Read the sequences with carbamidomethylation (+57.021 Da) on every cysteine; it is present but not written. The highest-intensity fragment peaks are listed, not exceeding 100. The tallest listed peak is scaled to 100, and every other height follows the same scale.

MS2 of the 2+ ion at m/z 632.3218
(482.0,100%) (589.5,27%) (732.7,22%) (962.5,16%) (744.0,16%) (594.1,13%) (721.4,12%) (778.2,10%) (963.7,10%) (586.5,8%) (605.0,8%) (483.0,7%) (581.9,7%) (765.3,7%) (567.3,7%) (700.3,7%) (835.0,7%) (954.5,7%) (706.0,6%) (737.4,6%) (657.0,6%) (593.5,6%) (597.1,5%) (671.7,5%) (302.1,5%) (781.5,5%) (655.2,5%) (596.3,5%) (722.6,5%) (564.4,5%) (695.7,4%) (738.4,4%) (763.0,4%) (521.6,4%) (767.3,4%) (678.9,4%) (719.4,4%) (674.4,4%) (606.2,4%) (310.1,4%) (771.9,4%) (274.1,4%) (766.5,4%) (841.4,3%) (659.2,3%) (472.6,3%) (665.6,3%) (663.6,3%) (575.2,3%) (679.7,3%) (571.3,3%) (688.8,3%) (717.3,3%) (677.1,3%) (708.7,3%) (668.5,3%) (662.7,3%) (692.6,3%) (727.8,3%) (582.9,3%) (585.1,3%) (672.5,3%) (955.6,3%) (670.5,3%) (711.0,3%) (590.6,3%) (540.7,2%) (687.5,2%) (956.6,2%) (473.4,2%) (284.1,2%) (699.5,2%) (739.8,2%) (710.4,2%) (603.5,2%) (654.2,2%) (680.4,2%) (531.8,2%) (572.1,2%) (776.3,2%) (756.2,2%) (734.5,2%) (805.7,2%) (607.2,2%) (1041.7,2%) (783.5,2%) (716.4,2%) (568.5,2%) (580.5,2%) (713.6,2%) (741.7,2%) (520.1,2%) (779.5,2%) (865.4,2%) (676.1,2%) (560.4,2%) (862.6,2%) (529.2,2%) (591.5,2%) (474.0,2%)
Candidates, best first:
- DWPQSKVLSGF (0.99)
Molecular formula: C59H86N14O17; Calculated monoisotopic mass: 1262.6295 Da; Error: -0.4 ppm; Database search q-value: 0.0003; From protein: Cytochrome c1, heme protein, mitochondrial (cyt1, O59680); Residues: 76-86; Species: Schizosaccharomyces pombe; Observed mass: 1262.629 Da; Order not shown by the fragments: D1-W2, S5-V7, G10-F11
Assigned peaks:
ion	m/z
b(2)-H2O	284.1
b(2)	302.1
y(3)	310.1
y(9)++	482.0
y(7)	737.4
b(7)	841.4
y(8)	865.4
b(8)	954.5
b(8) M+1	955.6
y(9)	962.5
y(9) M+1	963.7
b(9)	1041.7

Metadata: Biological source: Schizosaccharomyces pombe OY26. Conditions of this sample: strain: oy26; material: whole cell lysate; extract: in-gel digest with AspN. For digestion, Asp-N was used. Instrument and fragmentation method: LTQ Orbitrap Elite, CID. Fragment tolerance: 0.5 m/z.